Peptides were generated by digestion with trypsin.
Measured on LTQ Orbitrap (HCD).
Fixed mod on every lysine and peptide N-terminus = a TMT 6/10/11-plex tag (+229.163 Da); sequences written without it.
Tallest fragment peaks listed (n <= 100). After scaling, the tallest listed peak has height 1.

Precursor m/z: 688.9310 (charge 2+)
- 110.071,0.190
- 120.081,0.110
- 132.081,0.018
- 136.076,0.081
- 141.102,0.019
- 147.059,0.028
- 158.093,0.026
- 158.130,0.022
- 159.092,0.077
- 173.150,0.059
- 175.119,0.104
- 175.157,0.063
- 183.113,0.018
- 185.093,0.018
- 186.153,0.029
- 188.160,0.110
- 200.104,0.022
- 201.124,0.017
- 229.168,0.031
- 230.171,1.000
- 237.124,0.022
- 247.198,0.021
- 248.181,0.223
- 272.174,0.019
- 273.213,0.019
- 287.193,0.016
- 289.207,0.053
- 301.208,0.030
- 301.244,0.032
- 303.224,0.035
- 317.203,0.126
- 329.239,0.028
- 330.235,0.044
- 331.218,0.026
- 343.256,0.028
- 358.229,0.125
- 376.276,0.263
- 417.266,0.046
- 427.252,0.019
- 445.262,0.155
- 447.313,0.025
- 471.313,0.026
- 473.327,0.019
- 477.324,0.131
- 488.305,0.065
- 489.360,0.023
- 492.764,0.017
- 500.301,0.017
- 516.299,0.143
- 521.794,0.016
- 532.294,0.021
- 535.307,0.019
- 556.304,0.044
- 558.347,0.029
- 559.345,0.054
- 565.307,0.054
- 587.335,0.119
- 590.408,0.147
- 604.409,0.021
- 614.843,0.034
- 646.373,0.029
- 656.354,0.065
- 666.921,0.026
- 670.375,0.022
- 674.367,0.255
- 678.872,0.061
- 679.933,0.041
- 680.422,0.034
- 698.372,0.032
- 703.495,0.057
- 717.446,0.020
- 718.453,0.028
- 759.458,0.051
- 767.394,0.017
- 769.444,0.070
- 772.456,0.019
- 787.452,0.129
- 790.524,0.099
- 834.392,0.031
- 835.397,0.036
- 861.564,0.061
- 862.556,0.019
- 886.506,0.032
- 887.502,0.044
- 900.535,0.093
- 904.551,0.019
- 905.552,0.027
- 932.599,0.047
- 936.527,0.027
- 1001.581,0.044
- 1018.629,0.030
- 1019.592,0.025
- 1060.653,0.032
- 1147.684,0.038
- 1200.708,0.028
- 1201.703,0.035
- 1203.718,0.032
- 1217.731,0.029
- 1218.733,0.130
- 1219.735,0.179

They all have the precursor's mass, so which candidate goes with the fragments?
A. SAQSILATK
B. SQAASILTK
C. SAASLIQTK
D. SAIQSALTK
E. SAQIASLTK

Answer: B

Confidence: 0.99
Ions assigned:
230.17  whole tag
289.21  a1
317.20  b1
376.28  y1
417.27  a2
427.25  b2-18
445.26  b2
477.32  y2
488.31  a3
516.30  b3
559.35  a4
587.34  b4
590.41  y3
646.37  a5
656.35  b5-18
674.37  b5
680.42  precursor-17(2+)
703.50  y4
759.46  a6
769.44  b6-18
787.45  b6
790.52  y5
861.56  y6
900.54  b7
932.60  y7
1001.58  b8
1060.65  y8